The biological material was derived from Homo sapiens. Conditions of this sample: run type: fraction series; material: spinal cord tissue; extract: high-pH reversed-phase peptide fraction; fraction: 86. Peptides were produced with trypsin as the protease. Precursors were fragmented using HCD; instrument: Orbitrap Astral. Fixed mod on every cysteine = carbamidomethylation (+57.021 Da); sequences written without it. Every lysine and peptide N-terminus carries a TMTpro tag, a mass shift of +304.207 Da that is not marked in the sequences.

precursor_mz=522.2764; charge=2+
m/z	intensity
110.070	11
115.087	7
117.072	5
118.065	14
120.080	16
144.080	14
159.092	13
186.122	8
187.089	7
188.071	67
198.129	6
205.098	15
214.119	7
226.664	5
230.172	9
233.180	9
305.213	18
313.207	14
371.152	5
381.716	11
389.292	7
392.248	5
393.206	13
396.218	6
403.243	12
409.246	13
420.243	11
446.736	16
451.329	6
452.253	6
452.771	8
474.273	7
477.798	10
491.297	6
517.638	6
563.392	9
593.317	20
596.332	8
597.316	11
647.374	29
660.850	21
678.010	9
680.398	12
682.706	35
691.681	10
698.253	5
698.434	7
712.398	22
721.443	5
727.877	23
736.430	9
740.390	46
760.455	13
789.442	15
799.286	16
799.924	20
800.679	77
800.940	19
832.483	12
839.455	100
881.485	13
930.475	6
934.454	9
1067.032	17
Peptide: SSGGFVW
Posterior probability: 0.90
Other possibilities: none found
Modifications: only the fixed ones
Formula: C43[13C]7H71N9[15N]2O13
Theoretical neutral mass: 1042.5408 Da
Precursor mass error: -2.5 ppm
Backbone bonds with an ion: 4 of 6
Protein's organism: Homo sapiens
Measured neutral mass: 1042.538 Da
Cleavage: one end was not made by the enzyme
Annotation:
- 120.080: Imm-F
- 159.092: Imm-W
- 205.098: y1
- 305.213: whole tag
- 392.248: b1
- 593.317: b4
- 712.398: a5
- 740.390: b5
- 839.455: b6